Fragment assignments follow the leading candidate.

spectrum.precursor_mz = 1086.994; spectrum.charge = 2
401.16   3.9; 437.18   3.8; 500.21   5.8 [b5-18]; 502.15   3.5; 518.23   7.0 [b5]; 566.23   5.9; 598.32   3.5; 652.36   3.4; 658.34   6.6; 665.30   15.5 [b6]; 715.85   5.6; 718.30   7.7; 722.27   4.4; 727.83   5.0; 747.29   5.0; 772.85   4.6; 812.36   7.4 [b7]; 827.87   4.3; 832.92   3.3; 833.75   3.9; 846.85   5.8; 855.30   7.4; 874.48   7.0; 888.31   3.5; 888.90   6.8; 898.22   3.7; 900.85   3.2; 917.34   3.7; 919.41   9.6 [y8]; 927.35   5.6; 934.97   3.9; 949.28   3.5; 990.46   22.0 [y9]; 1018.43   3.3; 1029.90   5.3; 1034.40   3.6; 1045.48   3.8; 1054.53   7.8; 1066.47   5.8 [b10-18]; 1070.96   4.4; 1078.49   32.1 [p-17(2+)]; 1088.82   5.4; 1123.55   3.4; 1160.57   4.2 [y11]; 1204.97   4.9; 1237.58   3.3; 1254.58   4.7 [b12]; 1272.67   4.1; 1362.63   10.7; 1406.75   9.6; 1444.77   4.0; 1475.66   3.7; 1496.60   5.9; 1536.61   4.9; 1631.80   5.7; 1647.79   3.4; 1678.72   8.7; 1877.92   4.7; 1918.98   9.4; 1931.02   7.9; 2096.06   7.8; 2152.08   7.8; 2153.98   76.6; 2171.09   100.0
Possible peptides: {"EAM(ox)VAFFNSAVASAEEEQAR": "probable, 90%"}
Share of listed intensity explained: 20%
From protein: Golgin subfamily A member 2 (GOLGA2, Q08379)
Precursor neutral mass: 2171.973 Da
Stretches of unproven order: E1-A5, N8-S9, A10-V11, S13-R20

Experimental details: The sample was taken from Homo sapiens. Enzyme used for proteolysis: trypsin. Source instrument: timsTOF Pro 2.